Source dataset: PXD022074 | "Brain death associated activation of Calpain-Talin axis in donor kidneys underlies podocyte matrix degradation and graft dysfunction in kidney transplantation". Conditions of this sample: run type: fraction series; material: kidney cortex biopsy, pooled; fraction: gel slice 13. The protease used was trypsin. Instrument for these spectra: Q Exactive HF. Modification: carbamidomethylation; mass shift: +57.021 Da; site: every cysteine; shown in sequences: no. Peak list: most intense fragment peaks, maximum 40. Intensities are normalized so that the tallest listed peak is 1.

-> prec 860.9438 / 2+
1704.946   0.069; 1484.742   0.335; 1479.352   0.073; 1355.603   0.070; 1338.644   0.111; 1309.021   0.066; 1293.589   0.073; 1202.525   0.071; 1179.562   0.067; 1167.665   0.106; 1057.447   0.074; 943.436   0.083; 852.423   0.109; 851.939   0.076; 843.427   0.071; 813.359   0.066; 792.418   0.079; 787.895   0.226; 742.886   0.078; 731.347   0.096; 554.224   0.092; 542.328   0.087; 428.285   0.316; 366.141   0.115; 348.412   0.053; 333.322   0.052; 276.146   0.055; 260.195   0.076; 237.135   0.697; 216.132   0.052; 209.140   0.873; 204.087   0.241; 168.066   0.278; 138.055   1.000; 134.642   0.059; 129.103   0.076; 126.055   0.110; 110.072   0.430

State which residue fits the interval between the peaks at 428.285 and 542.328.
With a residue mass of 114.043, asparagine (N) matches the gap of 114.043.

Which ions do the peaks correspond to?
260.195 y2, 428.285 y4, 542.328 y5, 1167.665 y10, 1484.742 y13, 742.886 y13++, 792.418 y14++, 237.135 b2, 554.224 b5, 813.359 b7, 1179.562 b10, 1293.589 b11, 731.347 b13++, 787.895 b14++, 129.103 y1-H2O, 209.140 a2, 851.939 precursor-H2O++, 852.423 precursor-NH3++, 110.072 immonium H

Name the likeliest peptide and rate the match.
1. HVSDDMKTHKNPALK	99%

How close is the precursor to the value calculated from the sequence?
Taking 860.9436 as the calculated m/z, the error equals +0.2 ppm.

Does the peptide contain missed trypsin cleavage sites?
Missed after K7 and K10; count 2.